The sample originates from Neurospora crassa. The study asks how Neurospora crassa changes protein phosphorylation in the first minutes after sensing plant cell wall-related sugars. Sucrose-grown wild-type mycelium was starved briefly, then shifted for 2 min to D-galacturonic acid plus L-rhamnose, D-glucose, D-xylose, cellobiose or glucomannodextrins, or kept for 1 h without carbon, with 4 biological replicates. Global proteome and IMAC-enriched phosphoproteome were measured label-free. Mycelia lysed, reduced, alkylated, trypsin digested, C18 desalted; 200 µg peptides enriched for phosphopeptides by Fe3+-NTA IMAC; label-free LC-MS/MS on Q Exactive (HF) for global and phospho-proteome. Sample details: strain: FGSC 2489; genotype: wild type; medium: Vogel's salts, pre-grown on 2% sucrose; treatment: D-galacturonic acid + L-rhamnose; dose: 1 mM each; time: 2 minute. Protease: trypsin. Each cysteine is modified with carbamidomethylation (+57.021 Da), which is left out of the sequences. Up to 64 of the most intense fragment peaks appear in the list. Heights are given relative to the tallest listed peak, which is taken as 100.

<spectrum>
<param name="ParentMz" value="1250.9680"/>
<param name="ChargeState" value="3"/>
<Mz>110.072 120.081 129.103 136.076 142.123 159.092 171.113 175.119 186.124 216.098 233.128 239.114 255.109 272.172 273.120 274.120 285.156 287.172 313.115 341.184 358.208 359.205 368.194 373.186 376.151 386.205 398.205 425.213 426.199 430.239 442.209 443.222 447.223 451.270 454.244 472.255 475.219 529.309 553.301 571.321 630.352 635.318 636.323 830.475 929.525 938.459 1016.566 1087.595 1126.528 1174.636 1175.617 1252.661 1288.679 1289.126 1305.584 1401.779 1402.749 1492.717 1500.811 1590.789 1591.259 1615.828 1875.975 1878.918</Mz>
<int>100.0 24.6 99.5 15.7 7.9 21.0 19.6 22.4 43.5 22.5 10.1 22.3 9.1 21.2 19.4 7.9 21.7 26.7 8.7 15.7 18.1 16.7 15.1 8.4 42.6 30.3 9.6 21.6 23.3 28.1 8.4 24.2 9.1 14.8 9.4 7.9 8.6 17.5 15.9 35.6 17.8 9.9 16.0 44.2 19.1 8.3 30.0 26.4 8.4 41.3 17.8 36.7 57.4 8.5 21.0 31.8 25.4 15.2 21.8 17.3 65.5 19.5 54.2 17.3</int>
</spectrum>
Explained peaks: 175.119 is y1 +R; 272.172 is y2 +P; 359.205 is y3 +S; 430.239 is y4 +A; 529.309 is y5 +V; 630.352 is y6 +T; 830.475 is y8 +SL; 929.525 is y9 +V; 1016.566 is y10 +S; 1087.595 is y11 +A; 1174.636 is y12 +S; 1401.779 is y14 +LN; 1500.811 is y15 +V; 1875.975 is y18 +PYD; 1590.789 is y29++; 171.113 is b2 +LG; 285.156 is b3 +N; 386.205 is b4 +T; 443.222 is b5 +G; 571.321 is b6 +K; 1288.679 is b12; 938.459 is b17++; 1289.126 is b23++; 368.194 is b4-H2O; 425.213 is b5-H2O; 426.199 is b5-NH3; 553.301 is b6-H2O; 636.323 is b12-NH3++; 358.208 is a4; 186.124 is GK internal; 216.098 is NT internal; 255.109 is GNT-H2O internal; 273.120 is GNT internal; 287.172 is TGK internal; 376.151 is PYD internal; 442.209 is PTGW internal; 475.219 is PYDV internal; 110.072 is imm H; 120.081 is imm F; 136.076 is imm Y; 159.092 is imm W
Candidate peptides:
* LGNTGKPTGWYLSEFSHPYDVLNSASVSLTVASPR [99%]
Modified residues: none; Molecular formula: C169H256N44O53; Theoretical neutral mass: 3749.8689 Da; Protein: D-lactate dehydratase (NCU06603, Q7S9R2); Location: 16-50; Measured neutral mass: 3749.882 Da; Order not shown by the fragments: L1-G2, P7-L12, S13-H17, P18-D20, L22-N23, S28-L29